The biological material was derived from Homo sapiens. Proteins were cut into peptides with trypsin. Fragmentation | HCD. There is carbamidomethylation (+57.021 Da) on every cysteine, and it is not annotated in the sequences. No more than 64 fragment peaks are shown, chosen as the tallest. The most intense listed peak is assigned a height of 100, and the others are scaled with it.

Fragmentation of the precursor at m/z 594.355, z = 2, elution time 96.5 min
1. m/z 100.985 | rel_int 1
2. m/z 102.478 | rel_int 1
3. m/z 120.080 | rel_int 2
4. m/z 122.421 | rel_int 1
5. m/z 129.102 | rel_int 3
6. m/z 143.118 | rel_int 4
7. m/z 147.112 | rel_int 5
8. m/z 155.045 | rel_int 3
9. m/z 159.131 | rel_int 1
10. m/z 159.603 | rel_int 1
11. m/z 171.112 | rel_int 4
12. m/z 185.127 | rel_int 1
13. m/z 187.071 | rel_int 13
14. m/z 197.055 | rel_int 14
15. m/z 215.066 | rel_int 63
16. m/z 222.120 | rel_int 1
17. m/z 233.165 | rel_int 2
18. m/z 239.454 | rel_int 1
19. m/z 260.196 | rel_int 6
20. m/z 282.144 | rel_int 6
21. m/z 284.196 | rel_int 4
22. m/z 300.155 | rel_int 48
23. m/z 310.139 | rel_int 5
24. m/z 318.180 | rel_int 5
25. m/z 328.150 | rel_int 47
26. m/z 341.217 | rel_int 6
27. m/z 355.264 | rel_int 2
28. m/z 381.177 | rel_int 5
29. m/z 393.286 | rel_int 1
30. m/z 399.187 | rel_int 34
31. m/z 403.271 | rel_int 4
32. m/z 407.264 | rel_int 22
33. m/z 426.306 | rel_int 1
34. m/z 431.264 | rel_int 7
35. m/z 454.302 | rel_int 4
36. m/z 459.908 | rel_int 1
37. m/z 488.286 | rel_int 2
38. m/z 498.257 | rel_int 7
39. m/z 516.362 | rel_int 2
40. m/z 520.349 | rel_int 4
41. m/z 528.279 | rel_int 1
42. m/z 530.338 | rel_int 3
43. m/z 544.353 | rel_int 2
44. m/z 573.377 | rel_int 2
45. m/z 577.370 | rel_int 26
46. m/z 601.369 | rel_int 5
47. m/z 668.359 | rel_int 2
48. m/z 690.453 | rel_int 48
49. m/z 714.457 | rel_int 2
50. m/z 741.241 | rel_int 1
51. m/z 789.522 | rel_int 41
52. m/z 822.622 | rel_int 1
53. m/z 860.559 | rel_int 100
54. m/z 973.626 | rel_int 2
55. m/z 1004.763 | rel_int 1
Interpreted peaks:
860.559  y8
215.066  b2
690.453  y6
300.155  a3
328.150  b3
789.522  y7
399.187  b4
577.370  y5
407.264  y3
197.055  b2-18
187.071  a2
498.257  b5
431.264  int IGIF
341.217  int GIAV
260.196  y2
318.180  int GIF
310.139  b3-18
147.112  y1
381.177  b4-18
143.118  int GI-28
171.112  int GI
520.349  y4
284.196  int IAV
129.102  y1-18
668.359  b7
120.080  imm F
185.127  int IA
Peptide call: [+42.0106]-DGIAVIGIFLK
Conf.: tentative, 50%
Close rivals: [+42.0106]-DGLAVLGIFLK - tentative, 50%
Measured neutral mass: 1186.695 Da